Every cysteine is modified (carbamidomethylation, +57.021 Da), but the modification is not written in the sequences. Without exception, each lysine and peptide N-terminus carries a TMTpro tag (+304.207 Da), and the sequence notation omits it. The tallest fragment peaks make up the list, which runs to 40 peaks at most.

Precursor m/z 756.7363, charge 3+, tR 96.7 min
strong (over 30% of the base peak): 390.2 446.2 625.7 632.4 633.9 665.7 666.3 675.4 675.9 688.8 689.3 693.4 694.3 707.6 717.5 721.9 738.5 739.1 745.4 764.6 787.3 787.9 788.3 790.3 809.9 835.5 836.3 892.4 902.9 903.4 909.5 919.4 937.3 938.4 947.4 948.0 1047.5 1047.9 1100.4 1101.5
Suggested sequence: AEVISFADLVETGSVAEAR
Estimated confidence: highly likely
Could also be: none close
Chemical formula: C93[13C]7H163N23[15N]2O34; Calculated mass: 2267.1970 Da; Precursor error: -4.4 ppm; Backbone bonds with an ion: 9 of 18; Measured neutral mass: 2267.187 Da; Order taken from the database: A1-I4, S5-L9, S14-V15, E17-A18
Labelled peaks: 446.2 y4; 632.4 y6; 689.3 y7; 790.3 y8; 919.4 y9; 717.5 b4; 625.7 b9^2; 675.4 b10^2; 948.0 b16^2; 1047.5 b18^2

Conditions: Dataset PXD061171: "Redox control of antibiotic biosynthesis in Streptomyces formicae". organism=Streptomyces formicae. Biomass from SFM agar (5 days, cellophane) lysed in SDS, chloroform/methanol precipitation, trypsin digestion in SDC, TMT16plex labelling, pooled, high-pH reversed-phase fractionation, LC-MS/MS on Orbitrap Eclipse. Sample details: material: whole-cell biomass; medium: SFM agar; time: 5 days growth. Digestion: trypsin. Run on Orbitrap Eclipse, fragmented with CID. Expect fragment mass errors of up to 0.5 m/z.